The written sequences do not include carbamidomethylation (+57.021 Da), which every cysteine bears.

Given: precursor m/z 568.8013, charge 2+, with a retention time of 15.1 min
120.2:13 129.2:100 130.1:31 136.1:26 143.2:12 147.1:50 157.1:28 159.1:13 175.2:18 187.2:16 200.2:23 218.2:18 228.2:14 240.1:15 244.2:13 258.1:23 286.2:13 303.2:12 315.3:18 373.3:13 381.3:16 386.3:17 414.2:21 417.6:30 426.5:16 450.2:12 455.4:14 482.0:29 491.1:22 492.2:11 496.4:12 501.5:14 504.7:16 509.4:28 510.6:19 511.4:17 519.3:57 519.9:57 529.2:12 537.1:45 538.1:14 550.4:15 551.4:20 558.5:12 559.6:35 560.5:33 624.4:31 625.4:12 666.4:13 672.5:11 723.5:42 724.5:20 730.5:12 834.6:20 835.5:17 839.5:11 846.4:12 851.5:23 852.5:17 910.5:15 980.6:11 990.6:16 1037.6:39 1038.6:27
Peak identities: 147.1 = y1 +K; 218.2 = y2 +A; 381.3 = y3 +Y; 509.4 = y4 +K; 624.4 = y5 +D; 723.5 = y6 +V; 851.5 = y7 +Q; 426.5 = y7++; 980.6 = y8 +E; 1037.6 = y9 +G; 519.3 = y9++; 157.1 = b2 +VG; 286.2 = b3 +E; 414.2 = b4 +Q; 990.6 = b9; 200.2 = y2-H2O; 129.2 = a2; 258.1 = a3; 386.3 = a4; 559.6 = p-H2O++; 136.1 = imm Y; 625.4 = y5 13C; 724.5 = y6 13C; 1038.6 = y9 13C
Candidate sequences: {"VGEQVDKYAK": 0.99}
Modified residues: none
Theoretical neutral mass: 1135.5873 Da
Precursor error: +0.6 ppm
Intensity explained: 49%
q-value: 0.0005
Stretches of unproven order: none

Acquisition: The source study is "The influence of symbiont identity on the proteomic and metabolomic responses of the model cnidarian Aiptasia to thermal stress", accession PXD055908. This sample is of Exaiptasia diaphana origin. Sample details: material: host tissue fraction (symbionts removed). The proteins were cleaved with trypsin. Instrument and fragmentation method: Orbitrap Fusion Lumos, HCD. Low-resolution MS/MS; allow 0.5 m/z on fragment masses.